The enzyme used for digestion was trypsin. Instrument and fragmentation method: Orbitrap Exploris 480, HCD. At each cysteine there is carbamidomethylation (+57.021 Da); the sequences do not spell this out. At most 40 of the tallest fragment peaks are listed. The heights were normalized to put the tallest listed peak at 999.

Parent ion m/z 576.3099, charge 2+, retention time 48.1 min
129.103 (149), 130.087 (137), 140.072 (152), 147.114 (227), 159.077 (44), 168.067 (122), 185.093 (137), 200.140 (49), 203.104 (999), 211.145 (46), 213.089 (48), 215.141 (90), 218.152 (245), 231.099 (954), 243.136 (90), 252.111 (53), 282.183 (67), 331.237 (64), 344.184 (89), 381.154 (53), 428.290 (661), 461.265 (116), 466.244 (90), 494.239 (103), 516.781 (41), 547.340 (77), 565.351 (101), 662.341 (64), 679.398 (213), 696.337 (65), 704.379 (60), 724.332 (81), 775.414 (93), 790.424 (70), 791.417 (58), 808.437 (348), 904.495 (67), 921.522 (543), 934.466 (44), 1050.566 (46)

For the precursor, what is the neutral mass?
Computed: 1150.605 Da. Method: (m/z − 1.00728) × 2.

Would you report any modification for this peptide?
No modifications to list.

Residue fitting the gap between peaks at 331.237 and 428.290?
Measured gap 97.053 versus residue mass 97.053: a match to proline (P).

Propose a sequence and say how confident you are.
TELENHPLAK (near certain, 99%)

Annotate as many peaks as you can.
y1 at 147.114, y2 at 218.152, y3 at 331.237, y4 at 428.290, y5 at 565.351, y6 at 679.398, y7 at 808.437, y8 at 921.522, y8++ at 461.265, y9 at 1050.566, b2 at 231.099, b3 at 344.184, b6 at 724.332, b8 at 934.466, y1-H2O at 129.103, y1-NH3 at 130.087, y2-H2O at 200.140, y7-H2O at 790.424, y7-NH3 at 791.417, y8-NH3 at 904.495, y9-H2O++ at 516.781, b2-H2O at 213.089, a2 at 203.104, a6 at 696.337, int. PL at 211.145, int. EL-CO at 215.141, int. EL at 243.136, int. NH at 252.111, int. PLA at 282.183, int. ENH at 381.154, int. LENH at 494.239

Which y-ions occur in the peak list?
y1, y2, y3, y4, y5, y6, y7, y8 and y9.

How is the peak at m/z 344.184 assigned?
The peak at m/z 344.184 is b3: the first 3 residues (TEL), charge 1+.

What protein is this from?
Vitellogenin (VG, Q27309), residues 1304 to 1313 (not unique: other genes encoding it, 1).

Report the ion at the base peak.
The signal at m/z 203.104 corresponds to a2, namely the first 2 residues (TE), charge 1+, minus CO.